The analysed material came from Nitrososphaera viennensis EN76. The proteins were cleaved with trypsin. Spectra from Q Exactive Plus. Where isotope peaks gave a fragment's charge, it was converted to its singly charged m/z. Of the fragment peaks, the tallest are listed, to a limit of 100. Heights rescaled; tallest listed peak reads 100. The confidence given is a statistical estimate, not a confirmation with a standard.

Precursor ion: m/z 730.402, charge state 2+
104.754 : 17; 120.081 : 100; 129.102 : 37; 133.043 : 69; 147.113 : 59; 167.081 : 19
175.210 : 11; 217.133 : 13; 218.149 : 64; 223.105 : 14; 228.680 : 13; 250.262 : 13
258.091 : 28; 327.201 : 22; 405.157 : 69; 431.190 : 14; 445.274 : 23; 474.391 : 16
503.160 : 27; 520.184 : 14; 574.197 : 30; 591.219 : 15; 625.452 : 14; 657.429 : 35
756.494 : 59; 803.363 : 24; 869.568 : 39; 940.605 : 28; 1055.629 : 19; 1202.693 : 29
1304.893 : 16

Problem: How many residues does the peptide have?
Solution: It contains 13 residues.

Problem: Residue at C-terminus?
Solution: Lysine, symbol K.

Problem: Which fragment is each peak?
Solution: 147.113 = y1 +K, 218.149 = y2 +A, 445.274 = y4 +NL, 657.429 = y6 +IV, 756.494 = y7 +V, 869.568 = y8 +I, 940.605 = y9 +A, 1055.629 = y10 +D, 1202.693 = y11 +F, 258.091 = b2 +C(cam)P, 405.157 = b3 +F, 520.184 = b4 +D, 591.219 = b5 +A, 803.363 = b7 +IV, 129.102 = y1-H2O, 133.043 = a1, 327.201 = IVN internal, 431.190 = PFDA internal, 120.081 = immonium F

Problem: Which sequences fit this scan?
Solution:
  C(cam)PFDAIVIVNLAK 99%

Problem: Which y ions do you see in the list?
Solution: y1, y2, y4, y6, y7, y8, y9, y10 and y11.